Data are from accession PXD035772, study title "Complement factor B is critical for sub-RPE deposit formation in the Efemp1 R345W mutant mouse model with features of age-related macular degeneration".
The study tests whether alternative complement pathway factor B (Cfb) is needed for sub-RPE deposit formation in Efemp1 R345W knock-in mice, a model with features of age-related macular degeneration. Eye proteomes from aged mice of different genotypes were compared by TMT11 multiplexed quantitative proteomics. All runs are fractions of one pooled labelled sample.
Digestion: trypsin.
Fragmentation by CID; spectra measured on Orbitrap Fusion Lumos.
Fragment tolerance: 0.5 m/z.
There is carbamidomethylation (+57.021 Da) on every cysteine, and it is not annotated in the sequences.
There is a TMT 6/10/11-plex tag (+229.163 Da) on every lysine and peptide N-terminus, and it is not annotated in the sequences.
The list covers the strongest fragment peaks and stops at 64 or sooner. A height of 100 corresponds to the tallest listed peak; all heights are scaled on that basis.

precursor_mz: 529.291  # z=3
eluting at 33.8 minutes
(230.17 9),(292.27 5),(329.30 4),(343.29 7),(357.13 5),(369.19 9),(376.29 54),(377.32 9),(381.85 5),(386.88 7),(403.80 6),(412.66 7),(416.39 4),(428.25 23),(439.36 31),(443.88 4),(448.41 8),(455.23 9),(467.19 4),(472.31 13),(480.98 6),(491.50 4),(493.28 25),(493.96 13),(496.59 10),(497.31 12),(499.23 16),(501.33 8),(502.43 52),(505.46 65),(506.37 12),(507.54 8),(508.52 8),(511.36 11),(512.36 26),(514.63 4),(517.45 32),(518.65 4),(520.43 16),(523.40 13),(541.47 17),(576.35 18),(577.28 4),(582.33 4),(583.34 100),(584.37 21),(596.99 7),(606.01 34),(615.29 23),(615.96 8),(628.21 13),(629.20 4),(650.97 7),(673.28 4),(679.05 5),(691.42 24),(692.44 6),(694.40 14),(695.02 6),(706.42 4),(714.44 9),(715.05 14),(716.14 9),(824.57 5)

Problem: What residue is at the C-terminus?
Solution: K (lysine).

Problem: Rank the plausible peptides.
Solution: GPAQPGSADAEK (high)

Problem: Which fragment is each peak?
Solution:
- 369.19: b6++
- 376.29: y1+
- 377.32: y1+ 13C
- 439.36: b8-H2O++
- 448.41: b8++
- 455.23: b3+
- 493.28: y8-H2O++
- 502.43: y8++
- 505.46: y2+
- 506.37: y2+ 13C
- 523.40: precursor-H2O+++
- 541.47: b10++
- 576.35: y3+
- 577.28: y3+ 13C
- 583.34: b4+
- 584.37: b4+ 13C
- 606.01: b11++
- 691.42: y4+
- 692.44: y4+ 13C
- 824.57: b7+

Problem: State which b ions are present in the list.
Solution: b3, b4, b6, b7, b8, b10 and b11.

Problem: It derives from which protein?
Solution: Breakpoint cluster region protein (Bcr, Q6PAJ1), residues 164 to 175.

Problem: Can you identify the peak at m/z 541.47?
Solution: Ion b10++ is the peak at m/z 541.47: the first 10 residues (GPAQPGSADA), charge 2+.

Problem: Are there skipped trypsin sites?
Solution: No site was missed.